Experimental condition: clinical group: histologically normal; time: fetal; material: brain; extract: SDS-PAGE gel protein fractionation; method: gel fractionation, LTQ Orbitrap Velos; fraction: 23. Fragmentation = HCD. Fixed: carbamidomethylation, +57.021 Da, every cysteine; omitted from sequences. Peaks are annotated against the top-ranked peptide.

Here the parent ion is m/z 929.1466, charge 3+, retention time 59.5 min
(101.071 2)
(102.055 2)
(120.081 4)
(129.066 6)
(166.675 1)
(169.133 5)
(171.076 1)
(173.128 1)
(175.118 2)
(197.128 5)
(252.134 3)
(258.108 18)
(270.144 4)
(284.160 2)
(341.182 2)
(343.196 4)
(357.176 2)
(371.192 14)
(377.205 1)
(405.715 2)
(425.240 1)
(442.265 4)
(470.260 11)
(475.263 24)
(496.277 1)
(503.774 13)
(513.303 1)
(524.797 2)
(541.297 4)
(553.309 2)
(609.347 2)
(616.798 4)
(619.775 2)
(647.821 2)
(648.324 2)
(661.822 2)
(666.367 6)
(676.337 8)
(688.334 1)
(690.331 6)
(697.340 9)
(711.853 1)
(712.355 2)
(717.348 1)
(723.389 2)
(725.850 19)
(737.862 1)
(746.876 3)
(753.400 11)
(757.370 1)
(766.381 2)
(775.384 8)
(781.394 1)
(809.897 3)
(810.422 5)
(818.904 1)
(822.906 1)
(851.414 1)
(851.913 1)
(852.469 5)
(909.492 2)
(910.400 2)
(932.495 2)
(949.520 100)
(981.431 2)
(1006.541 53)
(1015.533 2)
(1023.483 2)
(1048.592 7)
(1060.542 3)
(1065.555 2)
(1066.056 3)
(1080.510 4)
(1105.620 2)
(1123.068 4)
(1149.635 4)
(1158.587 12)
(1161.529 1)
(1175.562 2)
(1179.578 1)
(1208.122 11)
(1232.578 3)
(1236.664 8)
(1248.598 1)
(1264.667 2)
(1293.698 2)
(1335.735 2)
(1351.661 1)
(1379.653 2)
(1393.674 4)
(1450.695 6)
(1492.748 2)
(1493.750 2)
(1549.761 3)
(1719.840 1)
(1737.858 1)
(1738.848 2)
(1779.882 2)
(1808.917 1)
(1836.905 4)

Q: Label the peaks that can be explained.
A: 666.367 (y6) | 723.389 (y7 +G) | 810.422 (y8 +S) | 405.715 (y8++) | 909.492 (y9 +V) | 1006.541 (y10 +P) | 503.774 (y10++) | 553.309 (y11++ +V) | 1293.698 (y13 +ST) | 1065.555 (y20++) | 1123.068 (y21++ +D) | 1158.587 (y22++ +A) | 1208.122 (y23++ +V) | 1264.667 (y24++ +I) | 129.066 (b2 +GA) | 258.108 (b3 +E) | 371.192 (b4 +I) | 470.260 (b5 +V) | 541.297 (b6 +A) | 757.370 (b8 +DT) | 1060.542 (b10 +FR) | 1175.562 (b11 +D) | 661.822 (b12++ +F) | 1393.674 (b13 +A) | 697.340 (b13++) | 1492.748 (b14 +V) | 746.876 (b14++) | 1779.882 (b17 +STV) | 932.495 (y18-H2O++) | 688.334 (b13-H2O++) | 737.862 (b14-H2O++) | 101.071 (a2) | 343.196 (a4) | 442.265 (a5) | 513.303 (a6) | 284.160 (int PVS) | 341.182 (int PVSG) | 102.055 (imm(E)) | 120.081 (imm(F)) | 1066.056 (y20++ iso1) | 1493.750 (b14 iso1)

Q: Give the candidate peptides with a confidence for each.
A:
  GAEIVADTFRDFAVSTVPVSGPSHLRG (99%)

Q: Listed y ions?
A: y6, y7, y8, y9, y10, y11, y13, y20, y21, y22, y23 and y24.

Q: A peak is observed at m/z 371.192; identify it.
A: That's b4 at m/z 371.192, in other words the first 4 residues (GAEI), charge 1+.